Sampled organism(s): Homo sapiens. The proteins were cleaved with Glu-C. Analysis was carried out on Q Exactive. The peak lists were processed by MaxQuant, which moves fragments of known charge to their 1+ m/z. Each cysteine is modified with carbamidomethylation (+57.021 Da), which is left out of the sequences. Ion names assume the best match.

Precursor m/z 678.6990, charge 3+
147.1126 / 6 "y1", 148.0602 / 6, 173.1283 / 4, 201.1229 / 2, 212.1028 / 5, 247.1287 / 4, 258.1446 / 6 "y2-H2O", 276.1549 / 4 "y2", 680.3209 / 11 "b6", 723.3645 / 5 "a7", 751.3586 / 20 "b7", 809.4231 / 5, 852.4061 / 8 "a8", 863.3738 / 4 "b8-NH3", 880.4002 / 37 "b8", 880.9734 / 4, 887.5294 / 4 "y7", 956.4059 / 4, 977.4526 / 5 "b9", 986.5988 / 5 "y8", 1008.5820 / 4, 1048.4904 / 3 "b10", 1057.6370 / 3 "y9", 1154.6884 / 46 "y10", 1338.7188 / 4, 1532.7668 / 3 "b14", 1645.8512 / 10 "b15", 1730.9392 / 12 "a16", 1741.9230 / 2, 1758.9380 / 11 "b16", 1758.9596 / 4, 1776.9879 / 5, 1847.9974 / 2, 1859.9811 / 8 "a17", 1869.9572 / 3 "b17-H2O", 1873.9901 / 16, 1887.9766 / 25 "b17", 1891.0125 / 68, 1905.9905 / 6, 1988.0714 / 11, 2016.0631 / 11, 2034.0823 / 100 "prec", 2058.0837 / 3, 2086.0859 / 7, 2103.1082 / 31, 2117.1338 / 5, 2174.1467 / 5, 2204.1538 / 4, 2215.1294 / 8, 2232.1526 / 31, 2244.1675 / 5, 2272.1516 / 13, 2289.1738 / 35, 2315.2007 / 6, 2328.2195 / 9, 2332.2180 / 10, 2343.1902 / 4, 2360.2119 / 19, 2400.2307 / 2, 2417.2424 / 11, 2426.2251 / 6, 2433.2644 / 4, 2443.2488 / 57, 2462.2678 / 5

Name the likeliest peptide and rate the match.
SHRNANAEPAVQRTLLEK (0.99)